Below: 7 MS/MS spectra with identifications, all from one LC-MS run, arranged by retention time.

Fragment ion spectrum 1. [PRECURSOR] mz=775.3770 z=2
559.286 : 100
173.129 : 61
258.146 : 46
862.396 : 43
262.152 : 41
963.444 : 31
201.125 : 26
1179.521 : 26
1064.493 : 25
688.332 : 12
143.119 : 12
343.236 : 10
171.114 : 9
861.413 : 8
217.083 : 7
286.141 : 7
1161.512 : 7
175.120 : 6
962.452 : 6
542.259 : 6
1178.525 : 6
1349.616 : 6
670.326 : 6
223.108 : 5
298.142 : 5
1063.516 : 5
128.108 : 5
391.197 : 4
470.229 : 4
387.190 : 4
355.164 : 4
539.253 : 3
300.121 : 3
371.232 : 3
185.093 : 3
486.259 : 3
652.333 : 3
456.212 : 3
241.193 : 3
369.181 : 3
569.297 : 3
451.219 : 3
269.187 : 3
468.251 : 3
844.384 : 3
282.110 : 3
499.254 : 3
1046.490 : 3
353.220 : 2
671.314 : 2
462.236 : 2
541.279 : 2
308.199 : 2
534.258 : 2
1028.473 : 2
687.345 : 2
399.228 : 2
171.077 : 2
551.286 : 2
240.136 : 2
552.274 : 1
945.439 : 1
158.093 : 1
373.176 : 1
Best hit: SIGLDTTSSQ[Deamidated]PAESR
Reliability: 99%
Monoisotopic mass: 1548.7267 Da
Peaks accounted for: 143.119 (IG-CO internal); 158.093 (y1-NH3); 171.114 (IG internal); 173.129 (a2); 175.120 (y1); 201.125 (b2); 217.083 (DT internal); 240.136 (b3-H2O); 258.146 (b3); 262.152 (y2); 286.141 (GLD internal); 298.142 (Q[Deamidated]PA internal); 343.236 (a4); 353.220 (b4-H2O); 371.232 (b4); 387.190 (GLDT internal); 391.197 (y3); 399.228 (IGLD internal); 462.236 (y4); 468.251 (b5-H2O); 486.259 (b5); 541.279 (y5-H2O); 542.259 (y5-NH3); 559.286 (y5); 569.297 (b6-H2O); 670.326 (y6-H2O); 688.332 (y6); 844.384 (y8-H2O); 862.396 (y8); 945.439 (y9-H2O); 963.444 (y9); 1046.490 (y10-H2O); 1064.493 (y10); 1161.512 (y11-H2O); 1179.521 (y11); 1349.616 (y13)

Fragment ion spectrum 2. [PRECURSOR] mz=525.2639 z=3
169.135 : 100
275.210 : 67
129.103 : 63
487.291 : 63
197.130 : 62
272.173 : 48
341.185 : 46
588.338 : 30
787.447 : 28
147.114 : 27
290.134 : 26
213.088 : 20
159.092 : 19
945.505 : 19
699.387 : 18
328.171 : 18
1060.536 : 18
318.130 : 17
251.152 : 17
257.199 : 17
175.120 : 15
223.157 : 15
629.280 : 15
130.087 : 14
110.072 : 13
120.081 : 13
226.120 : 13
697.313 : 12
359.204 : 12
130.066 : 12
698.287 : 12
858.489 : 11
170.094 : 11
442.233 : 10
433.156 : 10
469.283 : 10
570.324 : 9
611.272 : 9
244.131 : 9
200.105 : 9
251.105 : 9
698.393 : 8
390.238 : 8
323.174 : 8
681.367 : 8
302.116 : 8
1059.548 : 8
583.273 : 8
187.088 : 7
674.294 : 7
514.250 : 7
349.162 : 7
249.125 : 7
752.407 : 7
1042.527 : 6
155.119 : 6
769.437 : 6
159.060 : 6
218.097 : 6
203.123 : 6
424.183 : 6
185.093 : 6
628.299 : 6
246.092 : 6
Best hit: PVMWN[Deamidated]SAAQTPDKK
Reliability: 98%
Monoisotopic mass: 1572.7606 Da
Peaks accounted for: 129.103 (y1-H2O); 130.087 (y1-NH3); 147.114 (y1); 159.092 (immonium W); 169.135 (a2); 185.093 (PD-CO internal); 197.130 (b2); 200.105 (AQ internal); 213.088 (PD internal); 244.131 (DK internal); 257.199 (y2-H2O); 275.210 (y2); 290.134 (MW-CO internal); 302.116 (WN[Deamidated] internal); 318.130 (MW internal); 328.171 (b3); 341.185 (PDK internal); 390.238 (y3); 433.156 (MWN[Deamidated] internal); 442.233 (TPDK internal); 469.283 (y4-H2O); 487.291 (y4); 514.250 (b4); 570.324 (y5-H2O); 588.338 (y5); 611.272 (b5-H2O); 629.280 (b5); 698.393 (y6-H2O); 945.505 (y9); 1042.527 (y10-H2O); 1060.536 (y10)

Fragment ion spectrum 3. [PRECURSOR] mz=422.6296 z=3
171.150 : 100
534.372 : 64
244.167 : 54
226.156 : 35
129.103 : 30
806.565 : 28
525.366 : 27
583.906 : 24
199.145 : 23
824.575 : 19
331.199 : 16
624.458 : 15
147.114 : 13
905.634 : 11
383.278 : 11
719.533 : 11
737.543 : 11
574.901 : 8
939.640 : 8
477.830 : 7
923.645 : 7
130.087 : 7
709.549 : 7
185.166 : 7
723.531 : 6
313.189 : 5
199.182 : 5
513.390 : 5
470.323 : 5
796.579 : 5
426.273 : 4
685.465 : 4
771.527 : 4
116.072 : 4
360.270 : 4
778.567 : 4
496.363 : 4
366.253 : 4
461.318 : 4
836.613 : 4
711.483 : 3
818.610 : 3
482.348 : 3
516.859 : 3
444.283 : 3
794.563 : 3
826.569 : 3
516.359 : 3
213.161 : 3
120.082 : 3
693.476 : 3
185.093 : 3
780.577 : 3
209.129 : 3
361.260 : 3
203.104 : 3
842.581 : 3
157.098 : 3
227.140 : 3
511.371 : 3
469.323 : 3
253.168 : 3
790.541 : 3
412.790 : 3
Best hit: VVLLRLKLSPK
Reliability: 99%
Monoisotopic mass: 1264.8595 Da
Peaks accounted for: 129.103 (y1-H2O); 130.087 (y1-NH3); 147.114 (y1); 157.098 (y3-H2O²⁺); 171.150 (a2); 185.093 (SP internal); 185.166 (VL-CO internal); 199.145 (b2); 213.161 (VL internal); 226.156 (y2-H2O); 227.140 (y2-NH3); 244.167 (y2); 313.189 (y3-H2O); 331.199 (y3); 383.278 (LLR internal); 426.273 (y4-H2O); 444.283 (y4); 477.830 (y8²⁺); 482.348 (VLLR internal); 496.363 (LLRL internal); 511.371 (LRLK internal); 525.366 (y9-H2O²⁺); 534.372 (y9²⁺); 574.901 (y10-H2O²⁺); 583.906 (y10²⁺); 685.465 (y6)

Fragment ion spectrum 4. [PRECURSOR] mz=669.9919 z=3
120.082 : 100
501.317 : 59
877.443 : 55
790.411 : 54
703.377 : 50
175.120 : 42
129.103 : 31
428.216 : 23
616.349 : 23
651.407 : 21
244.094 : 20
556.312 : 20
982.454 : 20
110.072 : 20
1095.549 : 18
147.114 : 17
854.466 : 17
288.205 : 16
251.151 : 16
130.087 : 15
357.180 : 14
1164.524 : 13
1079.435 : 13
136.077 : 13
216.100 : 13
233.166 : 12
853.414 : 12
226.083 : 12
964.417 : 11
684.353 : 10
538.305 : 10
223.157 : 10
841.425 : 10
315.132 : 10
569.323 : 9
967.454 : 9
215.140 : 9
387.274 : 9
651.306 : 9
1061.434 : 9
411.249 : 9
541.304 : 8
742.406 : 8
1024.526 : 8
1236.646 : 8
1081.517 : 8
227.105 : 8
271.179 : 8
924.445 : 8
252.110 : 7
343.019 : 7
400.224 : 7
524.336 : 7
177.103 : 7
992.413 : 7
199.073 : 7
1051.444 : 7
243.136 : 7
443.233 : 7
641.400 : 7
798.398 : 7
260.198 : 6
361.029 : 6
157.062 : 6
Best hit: [Acetyl]-LAQHNSFSGFSSSDNVLR
Reliability: 99%
Monoisotopic mass: 2006.9446 Da
Peaks accounted for: 110.072 (immonium H); 120.082 (immonium F); 175.120 (y1); 252.110 (HN internal); 271.179 (y2-NH3); 288.205 (y2); 387.274 (y3); 501.317 (y4); 616.349 (y5); 703.377 (y6); 790.411 (y7); 877.443 (y8)

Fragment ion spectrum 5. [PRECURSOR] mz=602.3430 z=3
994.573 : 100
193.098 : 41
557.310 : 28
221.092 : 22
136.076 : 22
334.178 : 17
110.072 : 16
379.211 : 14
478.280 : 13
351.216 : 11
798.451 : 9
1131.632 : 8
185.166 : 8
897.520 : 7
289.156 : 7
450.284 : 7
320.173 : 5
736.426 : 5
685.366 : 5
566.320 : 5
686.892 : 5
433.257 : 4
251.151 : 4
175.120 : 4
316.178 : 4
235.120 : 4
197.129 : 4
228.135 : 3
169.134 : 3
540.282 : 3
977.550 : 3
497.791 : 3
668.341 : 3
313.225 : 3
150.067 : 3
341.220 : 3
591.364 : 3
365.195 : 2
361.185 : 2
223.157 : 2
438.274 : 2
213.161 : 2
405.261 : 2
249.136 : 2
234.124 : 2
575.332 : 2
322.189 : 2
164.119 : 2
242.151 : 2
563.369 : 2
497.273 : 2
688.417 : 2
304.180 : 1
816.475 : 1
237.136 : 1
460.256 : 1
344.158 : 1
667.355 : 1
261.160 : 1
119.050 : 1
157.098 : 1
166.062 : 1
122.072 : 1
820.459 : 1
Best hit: GYIVGAIHPVIQPVGQ[Deamidated]R
Reliability: 99%
Monoisotopic mass: 1803.9996 Da
Peaks accounted for: 110.072 (immonium H); 136.076 (immonium Y); 157.098 (VG internal); 169.134 (PV-CO internal); 175.120 (y1); 185.166 (IV-CO internal); 193.098 (a2); 197.129 (PV internal); 213.161 (IV internal); 221.092 (b2); 223.157 (IH-CO internal); 228.135 (VGA internal); 235.120 (HP internal); 242.151 (IQ internal); 251.151 (IH internal); 322.189 (AIH internal); 334.178 (b3); 341.220 (VIQ internal); 344.158 (y3-NH3); 361.185 (y3); 379.211 (GAIH internal); 438.274 (PVIQ internal); 460.256 (y4); 497.791 (y9²⁺); 540.282 (y5-NH3); 557.310 (y5); 566.320 (y10²⁺); 668.341 (y6-NH3); 685.366 (y6); 686.892 (y13²⁺); 736.426 (y14²⁺); 798.451 (y7); 897.520 (y8); 977.550 (y9-NH3); 994.573 (y9); 1131.632 (y10)

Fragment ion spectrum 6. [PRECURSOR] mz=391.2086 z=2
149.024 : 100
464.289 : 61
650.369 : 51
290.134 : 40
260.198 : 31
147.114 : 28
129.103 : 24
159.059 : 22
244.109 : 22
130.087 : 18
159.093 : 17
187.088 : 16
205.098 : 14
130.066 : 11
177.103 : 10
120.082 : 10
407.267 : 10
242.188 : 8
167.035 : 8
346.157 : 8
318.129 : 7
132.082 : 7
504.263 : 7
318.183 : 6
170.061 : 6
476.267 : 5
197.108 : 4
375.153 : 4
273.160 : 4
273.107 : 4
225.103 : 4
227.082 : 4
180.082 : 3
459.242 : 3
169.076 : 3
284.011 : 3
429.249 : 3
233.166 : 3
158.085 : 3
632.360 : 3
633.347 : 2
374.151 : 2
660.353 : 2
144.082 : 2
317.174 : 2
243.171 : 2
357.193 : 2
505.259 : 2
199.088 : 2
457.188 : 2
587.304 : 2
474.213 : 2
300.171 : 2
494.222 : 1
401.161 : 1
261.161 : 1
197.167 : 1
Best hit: MWGFLK
Reliability: 99%
Monoisotopic mass: 780.3993 Da
Peaks accounted for: 120.082 (immonium F); 129.103 (y1-H2O); 130.087 (y1-NH3); 147.114 (y1); 159.093 (immonium W); 177.103 (GF-CO internal); 205.098 (GF internal); 233.166 (FL-CO internal); 242.188 (y2-H2O); 243.171 (y2-NH3); 244.109 (WG internal); 260.198 (y2); 261.161 (FL internal); 290.134 (a2); 317.174 (y5-NH3²⁺); 318.129 (b2); 318.183 (GFL internal); 375.153 (b3); 407.267 (y3); 464.289 (y4); 504.263 (WGFL internal); 633.347 (y5-NH3); 650.369 (y5)

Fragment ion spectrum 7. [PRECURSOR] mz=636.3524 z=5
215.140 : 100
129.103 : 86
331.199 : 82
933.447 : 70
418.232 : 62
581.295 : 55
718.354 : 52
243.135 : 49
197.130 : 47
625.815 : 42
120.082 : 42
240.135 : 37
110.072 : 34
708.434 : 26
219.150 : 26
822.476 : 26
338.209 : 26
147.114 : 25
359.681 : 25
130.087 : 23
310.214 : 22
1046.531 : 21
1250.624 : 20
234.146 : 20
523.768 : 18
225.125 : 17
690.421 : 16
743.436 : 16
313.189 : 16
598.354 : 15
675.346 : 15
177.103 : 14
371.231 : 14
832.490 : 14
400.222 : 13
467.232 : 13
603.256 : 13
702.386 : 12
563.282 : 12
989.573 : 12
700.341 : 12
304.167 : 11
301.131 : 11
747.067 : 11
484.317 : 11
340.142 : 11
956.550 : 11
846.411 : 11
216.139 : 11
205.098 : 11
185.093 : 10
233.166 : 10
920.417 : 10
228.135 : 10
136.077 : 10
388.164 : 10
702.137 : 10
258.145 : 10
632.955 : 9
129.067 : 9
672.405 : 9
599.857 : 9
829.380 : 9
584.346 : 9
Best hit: ELIEKINVAAKRGMKFVGFISQHYSPSK
Reliability: 90%
Monoisotopic mass: 3176.7169 Da
Peaks accounted for: 110.072 (immonium H); 120.082 (immonium F); 129.103 (y1-H2O); 130.087 (y1-NH3); 136.077 (immonium Y); 147.114 (y1); 177.103 (GF-CO internal); 185.093 (SP internal); 205.098 (GF internal); 215.140 (a2); 225.125 (b2-H2O); 228.135 (IN internal); 234.146 (y2); 240.135 (EK-H2O internal); 243.135 (b2); 258.145 (EK internal); 301.131 (HY internal); 304.167 (FVG internal); 313.189 (y3-H2O); 331.199 (y3); 338.209 (b3-H2O); 359.681 (y6²⁺); 371.231 (IEK internal); 388.164 (HYS internal); 400.222 (y4-H2O); 418.232 (y4); 467.232 (y8²⁺); 484.317 (LIEK internal); 523.768 (y9²⁺); 563.282 (y5-H2O); 581.295 (y5); 625.815 (y11²⁺); 632.955 (prec-NH3⁵⁺); 675.346 (y12²⁺); 700.341 (y6-H2O); 708.434 (b6-H2O); 718.354 (y6); 747.067 (y20³⁺); 822.476 (b7-H2O); 832.490 (b15-H2O²⁺); 846.411 (y7); 933.447 (y8); 1046.531 (y9); 1250.624 (y11)

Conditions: The sample derives from Homo sapiens. The enzyme used for digestion was trypsin. Fragmented using HCD.